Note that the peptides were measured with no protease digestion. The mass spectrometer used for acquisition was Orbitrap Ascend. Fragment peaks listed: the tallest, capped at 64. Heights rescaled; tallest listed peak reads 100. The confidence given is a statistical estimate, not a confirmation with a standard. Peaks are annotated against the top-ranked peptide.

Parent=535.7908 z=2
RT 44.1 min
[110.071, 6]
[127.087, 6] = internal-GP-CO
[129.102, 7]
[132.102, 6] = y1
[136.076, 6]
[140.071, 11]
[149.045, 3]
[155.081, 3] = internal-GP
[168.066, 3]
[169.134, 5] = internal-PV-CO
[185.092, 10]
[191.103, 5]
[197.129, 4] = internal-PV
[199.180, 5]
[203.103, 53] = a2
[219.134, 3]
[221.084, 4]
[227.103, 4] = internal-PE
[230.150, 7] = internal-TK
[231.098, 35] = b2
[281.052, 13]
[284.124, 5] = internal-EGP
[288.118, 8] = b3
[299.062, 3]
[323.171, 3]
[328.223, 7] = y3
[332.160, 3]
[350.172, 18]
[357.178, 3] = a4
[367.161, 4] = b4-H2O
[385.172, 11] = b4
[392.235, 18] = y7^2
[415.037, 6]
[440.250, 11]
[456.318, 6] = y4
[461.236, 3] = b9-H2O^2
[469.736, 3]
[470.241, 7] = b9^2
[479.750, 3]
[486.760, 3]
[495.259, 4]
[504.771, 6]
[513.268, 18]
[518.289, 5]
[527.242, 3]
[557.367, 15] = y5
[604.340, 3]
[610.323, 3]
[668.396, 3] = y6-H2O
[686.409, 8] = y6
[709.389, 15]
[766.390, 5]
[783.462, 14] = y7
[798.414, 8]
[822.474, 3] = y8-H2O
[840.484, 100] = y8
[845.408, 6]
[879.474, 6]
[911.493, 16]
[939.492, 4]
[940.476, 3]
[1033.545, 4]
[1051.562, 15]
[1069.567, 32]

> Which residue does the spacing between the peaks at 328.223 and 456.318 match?
The match is lysine (K): gap 128.095, residue mass 128.095.

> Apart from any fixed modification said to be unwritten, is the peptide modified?
No, none.

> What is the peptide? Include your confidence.
TEGPETKPVL (prob. 0.99)

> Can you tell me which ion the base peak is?
For m/z 840.484, the assignment is y8: the last 8 residues (GPETKPVL), charge 1+.

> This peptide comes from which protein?
Transcription intermediary factor 1-beta (TRIM28, Q13263), residues 569 to 578.